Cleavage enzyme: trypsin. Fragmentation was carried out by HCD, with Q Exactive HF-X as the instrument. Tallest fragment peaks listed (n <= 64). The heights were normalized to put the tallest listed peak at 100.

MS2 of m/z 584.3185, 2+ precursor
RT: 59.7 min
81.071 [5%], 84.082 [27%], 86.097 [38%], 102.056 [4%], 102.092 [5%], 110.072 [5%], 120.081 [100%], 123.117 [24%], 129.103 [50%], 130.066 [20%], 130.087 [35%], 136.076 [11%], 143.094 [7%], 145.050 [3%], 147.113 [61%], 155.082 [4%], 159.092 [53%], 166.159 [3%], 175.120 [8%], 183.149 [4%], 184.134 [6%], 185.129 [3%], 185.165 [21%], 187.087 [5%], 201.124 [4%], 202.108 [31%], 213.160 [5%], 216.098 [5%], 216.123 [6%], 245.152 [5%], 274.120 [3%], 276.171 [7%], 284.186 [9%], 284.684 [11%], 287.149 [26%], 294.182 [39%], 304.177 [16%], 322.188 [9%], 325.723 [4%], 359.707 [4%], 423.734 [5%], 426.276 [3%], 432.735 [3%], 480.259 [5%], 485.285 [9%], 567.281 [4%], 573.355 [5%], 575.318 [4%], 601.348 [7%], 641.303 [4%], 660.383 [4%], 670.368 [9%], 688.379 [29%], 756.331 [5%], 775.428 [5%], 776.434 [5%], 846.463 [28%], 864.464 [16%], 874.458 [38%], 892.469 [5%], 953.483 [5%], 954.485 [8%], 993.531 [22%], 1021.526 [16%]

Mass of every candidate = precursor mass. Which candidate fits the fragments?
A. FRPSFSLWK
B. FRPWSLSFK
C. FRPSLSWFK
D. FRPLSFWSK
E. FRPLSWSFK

C fits best. Matched b and y ions: 5 for A, 7 for B, 10 for C, 6 for D and 8 for E.

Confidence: 99%
Annotated peaks: {"147.113": "y1", "294.182": "y2", "480.259": "y3", "864.464": "y7", "432.735": "y7²⁺", "304.177": "b2", "601.348": "b5", "688.379": "b6", "874.458": "b7", "1021.526": "b8", "129.103": "y1-H2O", "130.087": "y1-NH3", "276.171": "y2-H2O", "423.734": "y7-H2O²⁺", "287.149": "b2-NH3", "670.368": "b6-H2O", "573.355": "a5", "660.383": "a6", "846.463": "a7", "993.531": "a8", "575.318": "parent-H2O²⁺", "201.124": "SL internal", "274.120": "SW internal", "84.082": "immonium K-NH3", "86.097": "immonium L/I", "120.081": "immonium F", "159.092": "immonium W"}